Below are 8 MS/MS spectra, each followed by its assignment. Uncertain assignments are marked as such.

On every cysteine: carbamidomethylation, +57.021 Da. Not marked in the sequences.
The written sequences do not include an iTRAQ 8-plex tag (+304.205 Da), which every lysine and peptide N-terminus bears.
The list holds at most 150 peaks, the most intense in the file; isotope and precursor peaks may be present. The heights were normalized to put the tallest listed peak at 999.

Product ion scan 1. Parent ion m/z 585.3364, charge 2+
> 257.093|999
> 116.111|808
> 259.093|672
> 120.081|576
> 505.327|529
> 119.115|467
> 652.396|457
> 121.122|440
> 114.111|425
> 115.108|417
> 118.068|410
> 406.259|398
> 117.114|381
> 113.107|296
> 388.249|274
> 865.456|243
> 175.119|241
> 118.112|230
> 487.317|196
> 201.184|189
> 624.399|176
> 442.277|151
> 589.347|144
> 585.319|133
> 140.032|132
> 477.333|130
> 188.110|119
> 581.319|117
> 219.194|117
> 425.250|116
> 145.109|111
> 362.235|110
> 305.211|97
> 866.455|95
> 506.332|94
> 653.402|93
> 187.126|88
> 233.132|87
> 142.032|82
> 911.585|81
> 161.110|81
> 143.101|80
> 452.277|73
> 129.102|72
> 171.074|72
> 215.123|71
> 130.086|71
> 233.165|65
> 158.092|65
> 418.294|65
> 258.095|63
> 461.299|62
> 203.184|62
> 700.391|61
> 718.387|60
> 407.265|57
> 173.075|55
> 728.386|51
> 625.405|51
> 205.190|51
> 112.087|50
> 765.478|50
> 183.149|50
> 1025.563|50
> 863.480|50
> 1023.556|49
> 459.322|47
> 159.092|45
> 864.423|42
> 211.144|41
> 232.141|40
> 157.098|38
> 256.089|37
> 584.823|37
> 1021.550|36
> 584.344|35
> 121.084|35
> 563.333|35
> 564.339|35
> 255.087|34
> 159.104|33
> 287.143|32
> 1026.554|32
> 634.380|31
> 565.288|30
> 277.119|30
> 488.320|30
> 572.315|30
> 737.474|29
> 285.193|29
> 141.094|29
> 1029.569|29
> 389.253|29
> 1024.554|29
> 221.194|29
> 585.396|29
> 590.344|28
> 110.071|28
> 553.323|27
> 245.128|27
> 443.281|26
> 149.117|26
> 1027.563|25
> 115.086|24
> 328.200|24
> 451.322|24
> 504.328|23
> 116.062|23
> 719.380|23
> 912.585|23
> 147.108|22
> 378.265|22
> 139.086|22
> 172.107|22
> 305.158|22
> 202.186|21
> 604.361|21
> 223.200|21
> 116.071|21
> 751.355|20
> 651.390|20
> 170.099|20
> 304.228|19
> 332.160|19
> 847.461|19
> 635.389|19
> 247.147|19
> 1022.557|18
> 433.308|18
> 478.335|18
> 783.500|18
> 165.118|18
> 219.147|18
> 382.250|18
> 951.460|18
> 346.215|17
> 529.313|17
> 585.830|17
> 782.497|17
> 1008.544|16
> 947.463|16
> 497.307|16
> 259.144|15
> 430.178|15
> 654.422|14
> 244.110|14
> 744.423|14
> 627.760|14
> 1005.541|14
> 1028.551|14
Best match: FEFPLGR
Certainty: 0.70
Matched peaks:
112.09	immonium R-NH3
113.11	reporter ion
114.11	reporter ion
115.11	reporter ion
116.11	reporter ion
117.11	reporter ion
118.11	reporter ion
119.12	reporter ion
121.12	reporter ion
158.09	y1-NH3
175.12	y1
232.14	y2
305.21	intact tag
328.20	y3-NH3
425.25	y4-NH3
442.28	y4
443.28	y4 13C
452.28	b1
553.32	a2
572.32	y5-NH3
581.32	b2
589.35	y5
700.39	a3
718.39	y6
728.39	b3

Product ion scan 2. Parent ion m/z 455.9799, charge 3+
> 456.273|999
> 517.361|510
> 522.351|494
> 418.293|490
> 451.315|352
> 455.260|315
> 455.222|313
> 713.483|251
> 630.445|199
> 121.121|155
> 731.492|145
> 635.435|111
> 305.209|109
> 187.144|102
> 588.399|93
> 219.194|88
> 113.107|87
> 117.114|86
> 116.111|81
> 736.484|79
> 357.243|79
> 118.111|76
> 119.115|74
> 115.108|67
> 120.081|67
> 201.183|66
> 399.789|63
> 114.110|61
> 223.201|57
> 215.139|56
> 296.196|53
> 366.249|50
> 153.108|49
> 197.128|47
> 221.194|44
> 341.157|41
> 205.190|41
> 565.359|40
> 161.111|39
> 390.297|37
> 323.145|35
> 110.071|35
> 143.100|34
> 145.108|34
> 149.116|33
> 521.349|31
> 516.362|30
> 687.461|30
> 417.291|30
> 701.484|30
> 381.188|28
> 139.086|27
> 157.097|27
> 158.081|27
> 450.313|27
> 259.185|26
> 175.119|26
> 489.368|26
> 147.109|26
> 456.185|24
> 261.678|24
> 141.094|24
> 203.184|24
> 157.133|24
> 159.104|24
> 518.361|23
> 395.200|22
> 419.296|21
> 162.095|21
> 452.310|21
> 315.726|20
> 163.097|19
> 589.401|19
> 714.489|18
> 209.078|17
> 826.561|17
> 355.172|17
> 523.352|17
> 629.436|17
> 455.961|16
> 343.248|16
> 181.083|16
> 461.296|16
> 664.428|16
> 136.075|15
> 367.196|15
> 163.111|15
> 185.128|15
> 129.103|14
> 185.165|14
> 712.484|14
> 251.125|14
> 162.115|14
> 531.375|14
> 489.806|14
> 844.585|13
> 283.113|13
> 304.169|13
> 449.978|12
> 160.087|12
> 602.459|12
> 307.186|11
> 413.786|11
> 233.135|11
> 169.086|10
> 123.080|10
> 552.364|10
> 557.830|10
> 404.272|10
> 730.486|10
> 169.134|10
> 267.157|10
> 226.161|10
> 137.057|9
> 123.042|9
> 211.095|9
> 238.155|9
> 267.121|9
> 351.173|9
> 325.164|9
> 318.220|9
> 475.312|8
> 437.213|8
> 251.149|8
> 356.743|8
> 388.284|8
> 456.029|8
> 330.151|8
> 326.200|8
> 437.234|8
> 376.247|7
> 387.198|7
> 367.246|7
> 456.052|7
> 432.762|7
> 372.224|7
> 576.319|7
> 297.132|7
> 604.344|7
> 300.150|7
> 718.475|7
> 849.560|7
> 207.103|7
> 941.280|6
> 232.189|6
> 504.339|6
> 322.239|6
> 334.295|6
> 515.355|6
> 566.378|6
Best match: ILVAITK
Certainty: 0.40
Matched peaks:
113.11	reporter ion
114.11	reporter ion
115.11	reporter ion
116.11	reporter ion
117.11	reporter ion
118.11	reporter ion
119.12	reporter ion
121.12	reporter ion
226.16	y1++
305.21	intact tag
390.30	a1
418.29	b1
419.30	b1 13C
449.98	precursor-H2O+++
451.32	y1
531.38	b2
552.36	y2
602.46	a3
630.45	b3
701.48	b4
718.48	y4-H2O
736.48	y4

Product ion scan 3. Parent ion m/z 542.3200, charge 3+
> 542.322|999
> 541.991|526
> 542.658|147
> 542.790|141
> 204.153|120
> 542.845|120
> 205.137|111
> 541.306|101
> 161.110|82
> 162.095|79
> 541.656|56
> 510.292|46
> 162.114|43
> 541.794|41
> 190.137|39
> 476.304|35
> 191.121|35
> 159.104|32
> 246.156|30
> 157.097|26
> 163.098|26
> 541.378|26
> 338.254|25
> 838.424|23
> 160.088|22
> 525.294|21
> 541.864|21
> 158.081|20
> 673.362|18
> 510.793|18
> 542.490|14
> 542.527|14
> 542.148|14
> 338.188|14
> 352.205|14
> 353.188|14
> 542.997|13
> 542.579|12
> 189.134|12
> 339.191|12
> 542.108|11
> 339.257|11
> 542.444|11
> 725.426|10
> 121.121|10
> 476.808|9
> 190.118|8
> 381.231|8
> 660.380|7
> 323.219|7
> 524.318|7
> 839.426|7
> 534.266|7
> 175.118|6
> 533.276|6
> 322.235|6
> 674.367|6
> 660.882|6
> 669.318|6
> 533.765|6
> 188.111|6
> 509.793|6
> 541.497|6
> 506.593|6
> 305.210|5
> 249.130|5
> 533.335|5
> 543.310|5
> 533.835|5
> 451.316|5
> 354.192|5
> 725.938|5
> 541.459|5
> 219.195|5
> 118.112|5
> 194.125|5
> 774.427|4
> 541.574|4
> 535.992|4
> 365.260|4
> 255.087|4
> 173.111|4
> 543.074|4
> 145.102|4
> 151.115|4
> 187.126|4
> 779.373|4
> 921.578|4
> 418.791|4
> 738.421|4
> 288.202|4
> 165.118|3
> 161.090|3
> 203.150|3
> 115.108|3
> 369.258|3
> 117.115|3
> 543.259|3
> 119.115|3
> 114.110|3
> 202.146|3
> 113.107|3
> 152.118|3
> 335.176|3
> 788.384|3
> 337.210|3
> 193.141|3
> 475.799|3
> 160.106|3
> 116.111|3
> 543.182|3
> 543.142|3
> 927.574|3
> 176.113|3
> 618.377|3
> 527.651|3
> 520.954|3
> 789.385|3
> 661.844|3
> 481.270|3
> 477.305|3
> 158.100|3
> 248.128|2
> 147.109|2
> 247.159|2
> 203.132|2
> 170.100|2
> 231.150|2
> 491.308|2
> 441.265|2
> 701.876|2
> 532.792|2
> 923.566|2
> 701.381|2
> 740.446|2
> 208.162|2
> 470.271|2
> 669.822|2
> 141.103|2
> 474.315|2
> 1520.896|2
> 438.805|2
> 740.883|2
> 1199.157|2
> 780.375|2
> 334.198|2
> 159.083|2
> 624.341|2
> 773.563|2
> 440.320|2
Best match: no confident match

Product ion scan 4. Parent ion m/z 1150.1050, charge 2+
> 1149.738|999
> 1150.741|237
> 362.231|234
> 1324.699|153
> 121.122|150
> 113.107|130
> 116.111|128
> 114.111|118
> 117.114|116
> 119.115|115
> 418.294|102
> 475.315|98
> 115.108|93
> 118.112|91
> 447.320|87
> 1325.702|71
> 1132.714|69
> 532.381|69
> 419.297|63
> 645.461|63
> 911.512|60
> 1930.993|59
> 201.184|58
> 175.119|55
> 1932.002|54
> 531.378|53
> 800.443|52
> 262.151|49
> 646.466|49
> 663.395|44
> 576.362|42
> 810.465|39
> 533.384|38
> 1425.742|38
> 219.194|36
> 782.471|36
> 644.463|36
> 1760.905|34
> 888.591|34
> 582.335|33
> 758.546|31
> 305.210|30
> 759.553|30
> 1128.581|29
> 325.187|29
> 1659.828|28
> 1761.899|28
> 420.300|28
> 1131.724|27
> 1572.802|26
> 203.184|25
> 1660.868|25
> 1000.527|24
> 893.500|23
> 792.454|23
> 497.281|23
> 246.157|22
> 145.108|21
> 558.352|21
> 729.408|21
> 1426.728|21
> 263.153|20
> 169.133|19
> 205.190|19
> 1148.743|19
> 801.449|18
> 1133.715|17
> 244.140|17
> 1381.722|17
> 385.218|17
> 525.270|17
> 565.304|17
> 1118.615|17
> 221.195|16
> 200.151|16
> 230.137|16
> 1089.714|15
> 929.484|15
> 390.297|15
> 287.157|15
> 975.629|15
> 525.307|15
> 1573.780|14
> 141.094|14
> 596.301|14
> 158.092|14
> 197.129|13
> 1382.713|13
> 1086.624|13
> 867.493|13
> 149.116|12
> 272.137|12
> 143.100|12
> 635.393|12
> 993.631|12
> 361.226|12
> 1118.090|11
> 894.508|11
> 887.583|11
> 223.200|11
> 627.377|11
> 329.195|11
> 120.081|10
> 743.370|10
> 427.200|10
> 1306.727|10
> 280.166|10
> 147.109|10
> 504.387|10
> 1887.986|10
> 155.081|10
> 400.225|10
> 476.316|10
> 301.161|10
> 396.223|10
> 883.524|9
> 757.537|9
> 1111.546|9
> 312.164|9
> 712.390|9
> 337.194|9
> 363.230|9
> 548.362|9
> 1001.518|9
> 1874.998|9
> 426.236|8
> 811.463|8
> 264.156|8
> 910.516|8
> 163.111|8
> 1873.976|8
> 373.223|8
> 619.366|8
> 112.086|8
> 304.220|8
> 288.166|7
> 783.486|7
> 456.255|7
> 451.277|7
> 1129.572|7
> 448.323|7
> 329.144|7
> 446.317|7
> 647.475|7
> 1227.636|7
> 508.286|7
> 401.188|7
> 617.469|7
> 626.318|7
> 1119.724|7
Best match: GITSFTPVQAEAFGPVM[Oxidation]AR
Certainty: 0.99
Chemical formula: C96[13C]7H163N26[15N]O30S
Protein: RNA helicase (PHATRDRAFT_27821, B7G0R3)
Location: 156-174
Taxon: Phaeodactylum tricornutum
Matched peaks:
112.09	immonium R-NH3
113.11	reporter ion
114.11	reporter ion
115.11	reporter ion
116.11	reporter ion
117.11	reporter ion
118.11	reporter ion
119.12	reporter ion
121.12	reporter ion
158.09	y1-NH3
175.12	y1
246.16	y2
305.21	intact tag
325.19	int(PVQ)
329.14	int(QAE)
329.20	y3-CH4SO
362.23	b1
396.22	int(PVQA)
426.24	int(TPVQ)
447.32	a2
448.32	a2 13C
475.32	b2
476.32	b2 13C
548.36	a3
558.35	b3-H2O
576.36	b3
582.34	y6-CH4SO
596.30	int(PVQAEA)
663.40	b4
782.47	a5
792.45	b5-H2O
800.44	y8-CH4SO
801.45	y8-CH4SO 13C
810.47	b5
811.46	b5 13C
893.50	b6-H2O
894.51	b6-H2O 13C
911.51	b6
929.48	y9-CH4SO
1128.58	y11-CH4SO
1306.73	b10
1324.70	y13-CH4SO
1325.70	y13-CH4SO 13C
1425.74	y14-CH4SO
1572.80	y15-CH4SO
1873.98	y18-CH4SO

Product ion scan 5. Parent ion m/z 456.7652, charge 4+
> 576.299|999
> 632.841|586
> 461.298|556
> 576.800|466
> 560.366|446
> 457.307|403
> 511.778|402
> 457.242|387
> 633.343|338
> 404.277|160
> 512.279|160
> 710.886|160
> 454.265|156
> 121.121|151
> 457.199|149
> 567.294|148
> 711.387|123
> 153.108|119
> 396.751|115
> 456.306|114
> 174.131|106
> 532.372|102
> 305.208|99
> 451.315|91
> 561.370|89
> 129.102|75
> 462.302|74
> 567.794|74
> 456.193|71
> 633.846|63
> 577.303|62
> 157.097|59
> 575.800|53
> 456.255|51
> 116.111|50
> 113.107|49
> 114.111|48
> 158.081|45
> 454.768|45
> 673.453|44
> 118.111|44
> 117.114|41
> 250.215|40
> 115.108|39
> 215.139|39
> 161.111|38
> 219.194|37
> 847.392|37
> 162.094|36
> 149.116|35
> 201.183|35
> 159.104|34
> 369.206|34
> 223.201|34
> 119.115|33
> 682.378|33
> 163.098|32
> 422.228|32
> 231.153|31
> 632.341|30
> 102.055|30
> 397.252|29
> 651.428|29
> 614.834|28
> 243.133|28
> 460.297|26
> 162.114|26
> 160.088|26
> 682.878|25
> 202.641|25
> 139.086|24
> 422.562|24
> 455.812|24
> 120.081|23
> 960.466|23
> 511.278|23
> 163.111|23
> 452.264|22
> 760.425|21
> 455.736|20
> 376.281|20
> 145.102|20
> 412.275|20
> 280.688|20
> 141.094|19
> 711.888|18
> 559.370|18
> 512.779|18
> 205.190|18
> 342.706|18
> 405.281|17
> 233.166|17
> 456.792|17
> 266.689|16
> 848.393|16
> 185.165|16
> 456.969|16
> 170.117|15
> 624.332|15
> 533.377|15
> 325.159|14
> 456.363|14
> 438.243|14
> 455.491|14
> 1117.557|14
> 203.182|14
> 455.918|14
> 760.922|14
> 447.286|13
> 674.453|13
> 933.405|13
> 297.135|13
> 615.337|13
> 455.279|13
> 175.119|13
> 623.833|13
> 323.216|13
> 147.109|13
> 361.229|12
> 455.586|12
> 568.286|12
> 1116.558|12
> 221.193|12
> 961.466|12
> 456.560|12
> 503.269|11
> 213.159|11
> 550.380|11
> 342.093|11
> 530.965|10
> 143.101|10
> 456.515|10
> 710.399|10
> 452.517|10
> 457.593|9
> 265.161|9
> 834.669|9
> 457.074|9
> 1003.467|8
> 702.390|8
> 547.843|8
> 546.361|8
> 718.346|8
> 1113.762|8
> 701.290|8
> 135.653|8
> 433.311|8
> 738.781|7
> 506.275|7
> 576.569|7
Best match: VGVIEDDANRK
Certainty: 0.99
Chemical formula: C64[13C]14H134N22[15N]2O25
Protein: Heat shock protein Hsp90 (HSP90, B7GEF7)
Location: 466-476
Taxon: Phaeodactylum tricornutum
Matched peaks:
102.06	immonium E
113.11	reporter ion
114.11	reporter ion
115.11	reporter ion
116.11	reporter ion
117.11	reporter ion
118.11	reporter ion
119.12	reporter ion
121.12	reporter ion
129.10	int(GV-CO)
157.10	int(GV)
185.17	int(VI-CO)
213.16	int(VI)
215.14	int(IE-CO)
243.13	int(IE)
361.23	y3++
376.28	a1
396.75	y4++
397.25	y4++ 13C
404.28	b1
405.28	b1 13C
422.23	y8+++
422.56	y8+++ 13C
433.31	a2
451.32	y1
452.26	precursor-H2O++++
452.52	precursor-H2O++++ 13C
454.27	y5++
454.77	y5++ 13C
461.30	b2
462.30	b2 13C
503.27	y6-NH3++
511.78	y6++
512.28	y6++ 13C
512.78	y6++ 13C2
532.37	a3
533.38	a3 13C
560.37	b3
561.37	b3 13C
567.29	y7-H2O++
567.79	y7-H2O++ 13C
576.30	y7++
576.80	y7++ 13C
577.30	y7++ 13C2
623.83	y8-H2O++
624.33	y8-NH3++
632.84	y8++
633.34	y8++ 13C
633.85	y8++ 13C2
673.45	b4
674.45	b4 13C
682.38	y9++
682.88	y9++ 13C
710.89	y10++
711.39	y10++ 13C
711.89	y10++ 13C2

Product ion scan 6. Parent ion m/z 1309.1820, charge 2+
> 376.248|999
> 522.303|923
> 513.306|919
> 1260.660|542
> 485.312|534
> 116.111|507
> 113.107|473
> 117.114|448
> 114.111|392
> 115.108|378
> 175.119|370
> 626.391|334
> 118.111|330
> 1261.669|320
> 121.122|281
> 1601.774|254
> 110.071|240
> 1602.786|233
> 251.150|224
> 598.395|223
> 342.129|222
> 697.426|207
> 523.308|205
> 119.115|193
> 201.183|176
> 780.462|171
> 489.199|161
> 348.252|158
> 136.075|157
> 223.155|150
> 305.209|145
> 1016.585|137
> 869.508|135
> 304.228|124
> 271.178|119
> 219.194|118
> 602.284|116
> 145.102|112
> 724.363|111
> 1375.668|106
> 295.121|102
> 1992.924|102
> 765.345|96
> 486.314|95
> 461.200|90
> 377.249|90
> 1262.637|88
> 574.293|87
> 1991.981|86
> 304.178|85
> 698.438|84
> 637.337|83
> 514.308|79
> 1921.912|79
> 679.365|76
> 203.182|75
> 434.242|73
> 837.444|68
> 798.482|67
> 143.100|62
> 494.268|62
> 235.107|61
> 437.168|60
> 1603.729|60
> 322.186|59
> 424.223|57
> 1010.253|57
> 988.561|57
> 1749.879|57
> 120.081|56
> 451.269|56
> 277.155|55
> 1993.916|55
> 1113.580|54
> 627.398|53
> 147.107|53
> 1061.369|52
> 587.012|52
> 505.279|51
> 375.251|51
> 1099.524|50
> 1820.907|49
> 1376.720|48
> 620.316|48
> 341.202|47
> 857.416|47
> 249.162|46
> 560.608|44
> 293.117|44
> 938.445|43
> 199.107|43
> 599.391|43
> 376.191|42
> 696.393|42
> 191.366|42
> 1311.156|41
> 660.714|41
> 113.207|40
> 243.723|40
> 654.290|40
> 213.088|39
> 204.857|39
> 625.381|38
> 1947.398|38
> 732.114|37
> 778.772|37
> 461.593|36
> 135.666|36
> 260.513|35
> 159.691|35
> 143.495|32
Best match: AHLATAFPEDFLYLSDAYIR
Certainty: 0.99
Chemical formula: C116[13C]7H181N28[15N]O34
Protein: CRAL-TRIO domain-containing protein (PTTT1_LOCUS11719, A0A8J9X0J1)
Location: 40-59
Taxon: Phaeodactylum tricornutum
Matched peaks:
110.07	immonium H
113.11	reporter ion
114.11	reporter ion
115.11	reporter ion
116.11	reporter ion
117.11	reporter ion
118.11	reporter ion
119.12	reporter ion
121.12	reporter ion
136.08	immonium Y
175.12	y1
223.16	int(HL-CO)
235.11	int(AY)
251.15	int(HL)
271.18	y2-NH3
277.16	int(LY)
322.19	int(HLA)
342.13	int(PED)
348.25	a1
376.25	b1
377.25	b1 13C
424.22	int(FLY)
434.24	y3-NH3
437.17	int(SDAY)
451.27	y3
485.31	a2
486.31	a2 13C
489.20	int(FPED)
505.28	y4-NH3
513.31	b2
514.31	b2 13C
522.30	y4
523.31	y4 13C
598.40	a3
602.28	int(PEDFL)
620.32	y5-NH3
626.39	b3
627.40	b3 13C
637.34	y5
679.37	b10++
697.43	b4
724.36	y6
765.35	int(PEDFLY)
780.46	b5-H2O
798.48	b5
837.44	y7
869.51	b6
1016.59	b7
1113.58	y9
1260.66	y10
1261.67	y10 13C
1375.67	y11
1601.77	y13
1602.79	y13 13C
1991.98	y17

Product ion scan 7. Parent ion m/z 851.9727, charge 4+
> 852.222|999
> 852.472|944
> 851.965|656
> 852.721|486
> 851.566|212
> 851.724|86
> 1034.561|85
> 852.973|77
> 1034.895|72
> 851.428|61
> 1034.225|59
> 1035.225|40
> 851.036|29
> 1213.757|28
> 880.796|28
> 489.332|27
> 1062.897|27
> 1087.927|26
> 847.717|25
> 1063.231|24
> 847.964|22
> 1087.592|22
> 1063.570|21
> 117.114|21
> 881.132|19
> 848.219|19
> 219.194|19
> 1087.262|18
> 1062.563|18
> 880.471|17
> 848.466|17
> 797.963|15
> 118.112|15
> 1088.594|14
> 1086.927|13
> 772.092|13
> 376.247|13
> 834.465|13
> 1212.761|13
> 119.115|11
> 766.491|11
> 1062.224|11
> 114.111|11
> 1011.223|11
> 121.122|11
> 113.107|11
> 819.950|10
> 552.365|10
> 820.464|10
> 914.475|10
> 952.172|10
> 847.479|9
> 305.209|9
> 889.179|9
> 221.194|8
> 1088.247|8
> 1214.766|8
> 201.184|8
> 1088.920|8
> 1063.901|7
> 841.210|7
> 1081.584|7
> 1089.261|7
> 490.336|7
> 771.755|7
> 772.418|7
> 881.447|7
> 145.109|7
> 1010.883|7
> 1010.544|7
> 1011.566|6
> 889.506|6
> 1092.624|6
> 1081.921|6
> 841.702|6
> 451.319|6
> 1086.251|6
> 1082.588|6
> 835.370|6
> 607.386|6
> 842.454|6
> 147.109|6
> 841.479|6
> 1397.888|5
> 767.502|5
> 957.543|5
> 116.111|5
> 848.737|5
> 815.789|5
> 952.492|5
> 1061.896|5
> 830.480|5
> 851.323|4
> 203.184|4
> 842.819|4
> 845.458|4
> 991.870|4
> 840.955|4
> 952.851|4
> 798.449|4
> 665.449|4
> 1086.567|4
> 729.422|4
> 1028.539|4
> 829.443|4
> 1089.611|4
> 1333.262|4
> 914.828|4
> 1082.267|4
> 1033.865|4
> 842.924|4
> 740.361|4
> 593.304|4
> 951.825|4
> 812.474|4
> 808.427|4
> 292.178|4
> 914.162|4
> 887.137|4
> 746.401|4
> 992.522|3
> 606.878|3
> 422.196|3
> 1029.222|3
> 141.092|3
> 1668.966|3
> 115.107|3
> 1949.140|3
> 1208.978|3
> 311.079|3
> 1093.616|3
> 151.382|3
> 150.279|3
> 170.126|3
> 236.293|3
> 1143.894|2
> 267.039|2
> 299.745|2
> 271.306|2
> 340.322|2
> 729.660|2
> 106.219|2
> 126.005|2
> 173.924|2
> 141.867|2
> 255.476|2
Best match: AGCFPLGNLTRPYKEPNDTLTK
Certainty: 0.90
Chemical formula: C131[13C]21H246N39[15N]3O43S
Protein: Acyl-coenzyme A dehydrogenase (PHATRDRAFT_11014, B7FTR6)
Location: 632-653
Taxon: Phaeodactylum tricornutum
Matched peaks:
113.11	reporter ion
114.11	reporter ion
115.11	reporter ion
116.11	reporter ion
117.11	reporter ion
118.11	reporter ion
119.12	reporter ion
121.12	reporter ion
376.25	b1
451.32	y1
552.37	y2
593.30	b3
665.45	y3
740.36	b4
746.40	b11++
766.49	y4
771.76	b15+++
772.09	b15+++ 13C
847.48	precursor-H2O++++
847.72	precursor-NH3++++
847.96	precursor-NH3++++ 13C
848.22	precursor-NH3++++ 13C2
848.47	precursor-NH3++++ 13C3
880.47	b18+++
889.18	y18+++
889.51	y18+++ 13C
914.16	b19+++
951.83	b20+++
957.54	y11++
1010.54	y21+++
1010.88	y21+++ 13C
1011.22	y21+++ 13C2
1011.57	y21+++ 13C3
1092.62	y7
1333.26	y18++

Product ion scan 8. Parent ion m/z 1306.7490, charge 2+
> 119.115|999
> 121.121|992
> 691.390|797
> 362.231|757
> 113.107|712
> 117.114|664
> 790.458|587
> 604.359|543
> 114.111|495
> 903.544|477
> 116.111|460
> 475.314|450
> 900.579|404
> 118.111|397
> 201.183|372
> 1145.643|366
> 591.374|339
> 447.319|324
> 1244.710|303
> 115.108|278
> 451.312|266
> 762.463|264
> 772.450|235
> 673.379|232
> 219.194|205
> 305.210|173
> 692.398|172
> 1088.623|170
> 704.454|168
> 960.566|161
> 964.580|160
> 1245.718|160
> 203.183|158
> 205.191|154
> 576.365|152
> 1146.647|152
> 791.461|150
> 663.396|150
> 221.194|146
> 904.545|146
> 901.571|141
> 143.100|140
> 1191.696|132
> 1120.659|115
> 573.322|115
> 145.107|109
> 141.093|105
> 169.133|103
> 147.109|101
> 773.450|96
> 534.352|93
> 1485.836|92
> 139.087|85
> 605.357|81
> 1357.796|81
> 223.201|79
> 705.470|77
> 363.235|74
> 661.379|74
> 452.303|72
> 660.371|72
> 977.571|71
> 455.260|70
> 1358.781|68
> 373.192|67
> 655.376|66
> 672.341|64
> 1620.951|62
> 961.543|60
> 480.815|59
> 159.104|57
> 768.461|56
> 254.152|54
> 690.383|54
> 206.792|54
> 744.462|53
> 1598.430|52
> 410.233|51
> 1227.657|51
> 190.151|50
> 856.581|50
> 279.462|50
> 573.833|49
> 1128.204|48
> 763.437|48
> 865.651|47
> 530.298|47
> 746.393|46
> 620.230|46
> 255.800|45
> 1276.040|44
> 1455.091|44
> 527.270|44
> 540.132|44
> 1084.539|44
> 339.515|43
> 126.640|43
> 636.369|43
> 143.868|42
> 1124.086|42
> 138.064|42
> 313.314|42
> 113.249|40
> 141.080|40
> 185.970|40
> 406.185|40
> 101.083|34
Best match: GIESVLGQGVIAGYPVLGM[Oxidation]K
Certainty: 0.99
Chemical formula: C104[13C]14H198N28[15N]2O33S
Protein: Elongation factor G, mitochondrial (PHATRDRAFT_11189, B7FVU7)
Location: 577-596
Taxon: Phaeodactylum tricornutum
Matched peaks:
113.11	reporter ion
114.11	reporter ion
115.11	reporter ion
116.11	reporter ion
117.11	reporter ion
118.11	reporter ion
119.12	reporter ion
121.12	reporter ion
305.21	intact tag
362.23	b1
363.24	b1 13C
447.32	a2
451.31	y1
475.31	b2
534.35	y2-CH4SO
576.37	a3
591.37	y3-CH4SO
604.36	b3
605.36	b3 13C
655.38	y3
663.40	a4
673.38	b4-H2O
691.39	b4
692.40	b4 13C
704.45	y4-CH4SO
762.46	a5
768.46	y4
772.45	b5-H2O
773.45	b5-H2O 13C
790.46	b5
791.46	b5 13C
900.58	y6-CH4SO
903.54	b6
904.55	b6 13C
960.57	b7
961.54	y16++
964.58	y6
1088.62	b8
1120.66	y8-CH4SO
1145.64	b9
1146.65	b9 13C
1191.70	y9-CH4SO
1244.71	b10
1245.72	b10 13C
1357.80	b11
1485.84	b13

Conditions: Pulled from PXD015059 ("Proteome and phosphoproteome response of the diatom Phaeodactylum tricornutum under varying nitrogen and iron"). The sample was obtained from Phaeodactylum tricornutum. Enzymatic digestion was performed using trypsin. Data were collected on LTQ Orbitrap Velos.